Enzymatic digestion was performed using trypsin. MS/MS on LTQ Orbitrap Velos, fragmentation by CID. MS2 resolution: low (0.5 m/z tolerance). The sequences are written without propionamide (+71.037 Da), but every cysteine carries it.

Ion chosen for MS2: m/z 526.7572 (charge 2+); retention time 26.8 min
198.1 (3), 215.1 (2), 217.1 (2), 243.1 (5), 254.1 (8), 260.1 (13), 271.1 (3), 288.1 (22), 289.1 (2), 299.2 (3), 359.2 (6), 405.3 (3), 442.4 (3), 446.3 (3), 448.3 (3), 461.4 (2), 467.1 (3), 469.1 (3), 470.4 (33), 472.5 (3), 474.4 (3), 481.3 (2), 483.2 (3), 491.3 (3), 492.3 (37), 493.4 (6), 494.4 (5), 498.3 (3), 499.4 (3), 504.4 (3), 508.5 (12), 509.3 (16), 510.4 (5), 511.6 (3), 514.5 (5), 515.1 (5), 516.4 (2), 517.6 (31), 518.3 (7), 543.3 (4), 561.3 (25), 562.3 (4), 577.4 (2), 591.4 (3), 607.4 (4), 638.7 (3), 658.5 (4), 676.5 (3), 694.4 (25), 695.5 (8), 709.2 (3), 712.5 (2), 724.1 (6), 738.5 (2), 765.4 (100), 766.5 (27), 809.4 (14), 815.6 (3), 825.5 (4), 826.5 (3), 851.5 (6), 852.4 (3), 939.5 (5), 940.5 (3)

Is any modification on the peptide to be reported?
None to report.

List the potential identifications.
LCASDPTFK - 0.99

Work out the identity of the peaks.
- 765.4: y7
- 492.3: y4
- 470.4: y8++
- 517.6: p-H2O++
- 766.5: y7 M+1
- 561.3: b5
- 694.4: y6
- 288.1: b2
- 260.1: a2
- 695.5: y6 M+1
- 359.2: b3
- 493.4: y4 M+1
- 939.5: y8
- 607.4: y5
- 543.3: b5-H2O
- 562.3: b5 M+1
- 940.5: y8 M+1
- 474.4: y4-H2O
- 446.3: b4

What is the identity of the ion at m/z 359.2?
Ion b3 is the peak at m/z 359.2: the first 3 residues (LCA), charge 1+.

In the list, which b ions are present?
b2, b3, b4 and b5.

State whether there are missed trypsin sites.
The peptide contains none.